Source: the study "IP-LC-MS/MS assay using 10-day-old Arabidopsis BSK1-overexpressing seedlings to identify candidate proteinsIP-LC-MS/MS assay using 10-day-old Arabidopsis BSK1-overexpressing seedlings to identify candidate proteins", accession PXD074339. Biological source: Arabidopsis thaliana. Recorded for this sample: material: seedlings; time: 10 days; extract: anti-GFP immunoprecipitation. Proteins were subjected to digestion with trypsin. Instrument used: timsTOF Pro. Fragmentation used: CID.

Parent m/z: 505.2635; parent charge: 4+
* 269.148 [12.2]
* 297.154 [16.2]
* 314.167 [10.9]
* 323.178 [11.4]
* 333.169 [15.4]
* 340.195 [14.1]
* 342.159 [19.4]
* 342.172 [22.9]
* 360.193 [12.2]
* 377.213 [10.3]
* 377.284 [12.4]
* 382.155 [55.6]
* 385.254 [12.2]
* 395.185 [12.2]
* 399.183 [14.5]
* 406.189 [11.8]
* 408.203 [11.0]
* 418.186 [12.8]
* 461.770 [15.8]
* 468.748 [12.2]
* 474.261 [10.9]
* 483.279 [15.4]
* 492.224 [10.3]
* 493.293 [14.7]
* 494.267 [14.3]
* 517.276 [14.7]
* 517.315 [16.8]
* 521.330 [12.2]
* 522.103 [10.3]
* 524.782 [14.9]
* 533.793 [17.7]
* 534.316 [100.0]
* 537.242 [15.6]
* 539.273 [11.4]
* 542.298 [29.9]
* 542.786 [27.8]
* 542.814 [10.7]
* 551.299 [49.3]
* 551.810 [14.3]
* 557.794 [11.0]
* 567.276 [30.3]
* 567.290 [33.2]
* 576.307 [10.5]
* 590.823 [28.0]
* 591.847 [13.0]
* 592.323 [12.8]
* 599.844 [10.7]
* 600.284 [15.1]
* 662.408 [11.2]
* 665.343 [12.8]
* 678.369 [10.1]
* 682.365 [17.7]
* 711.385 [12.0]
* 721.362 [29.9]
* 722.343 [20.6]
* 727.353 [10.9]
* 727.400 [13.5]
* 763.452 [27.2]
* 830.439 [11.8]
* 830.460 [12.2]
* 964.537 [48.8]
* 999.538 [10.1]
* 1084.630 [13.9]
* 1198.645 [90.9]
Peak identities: [(534.316, "y4+"), (662.408, "y5+"), (763.452, "y6+"), (964.537, "y8+"), (551.299, "y9++"), (1198.645, "y10+"), (342.159, "b2+"), (399.183, "b3+"), (567.276, "b5+"), (721.362, "b7+"), (517.276, "y4-NH3+"), (474.261, "y8-NH3++"), (542.298, "y9-H2O++"), (542.786, "y9-NH3++"), (590.823, "y10-H2O++"), (830.439, "y16-NH3++"), (314.167, "a2+"), (665.343, "internal PHSNTK")]
Best candidate: (+57.02)-HFGPAPGVPHSNTKPYVR
Estimated confidence: unlikely
Competing matches: H(+57.02)FGPAPGVPHSNTKPYVR (unlikely)
Positional isomers that this scan does not fully resolve.
Measured neutral mass: 2017.025 Da